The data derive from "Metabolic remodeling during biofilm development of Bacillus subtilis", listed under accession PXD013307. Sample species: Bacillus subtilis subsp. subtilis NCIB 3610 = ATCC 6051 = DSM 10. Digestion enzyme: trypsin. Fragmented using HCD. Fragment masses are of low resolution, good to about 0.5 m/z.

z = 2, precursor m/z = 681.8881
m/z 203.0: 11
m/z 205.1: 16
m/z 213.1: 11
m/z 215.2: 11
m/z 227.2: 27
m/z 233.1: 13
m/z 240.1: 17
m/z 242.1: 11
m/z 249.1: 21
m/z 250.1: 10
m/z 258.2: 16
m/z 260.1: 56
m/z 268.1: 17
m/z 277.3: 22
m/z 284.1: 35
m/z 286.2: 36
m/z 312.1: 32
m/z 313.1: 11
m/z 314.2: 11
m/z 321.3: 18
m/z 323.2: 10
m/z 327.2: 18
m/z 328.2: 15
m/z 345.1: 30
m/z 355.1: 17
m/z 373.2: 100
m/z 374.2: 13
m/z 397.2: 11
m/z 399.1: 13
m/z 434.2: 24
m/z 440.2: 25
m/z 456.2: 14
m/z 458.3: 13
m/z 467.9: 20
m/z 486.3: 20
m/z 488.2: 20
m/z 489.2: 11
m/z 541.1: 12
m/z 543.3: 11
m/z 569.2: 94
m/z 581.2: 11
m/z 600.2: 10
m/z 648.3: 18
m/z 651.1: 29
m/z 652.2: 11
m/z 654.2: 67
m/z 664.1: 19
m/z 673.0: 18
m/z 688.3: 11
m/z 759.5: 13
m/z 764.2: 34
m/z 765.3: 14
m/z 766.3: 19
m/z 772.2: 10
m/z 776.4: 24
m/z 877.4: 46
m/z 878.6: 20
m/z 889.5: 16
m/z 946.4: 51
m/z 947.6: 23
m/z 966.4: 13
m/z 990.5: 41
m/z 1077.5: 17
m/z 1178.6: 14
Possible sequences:
1. ALTMGIQTILSSK | 0.99
Molecular formula: C59H107N15O19S
Calculated mass: 1361.7588 Da
Share of listed intensity explained: 29%
Protein's organism: Bacillus subtilis
Precursor neutral mass: 1361.762 Da
Stretches of unproven order: A1-L2, T8-I9, S11-K13
Peak labels: 258.2 -> a3, 268.1 -> b3-H2O, 286.2 -> b3, 321.3 -> y3, 399.1 -> b4-H2O, 434.2 -> y4, 456.2 -> b5-H2O, 569.2 -> b6-H2O, 648.3 -> y6, 673.0 -> parent-H2O(2+), 776.4 -> y7, 889.5 -> y8, 946.4 -> y9, 947.6 -> y9 iso1, 1077.5 -> y10, 1178.6 -> y11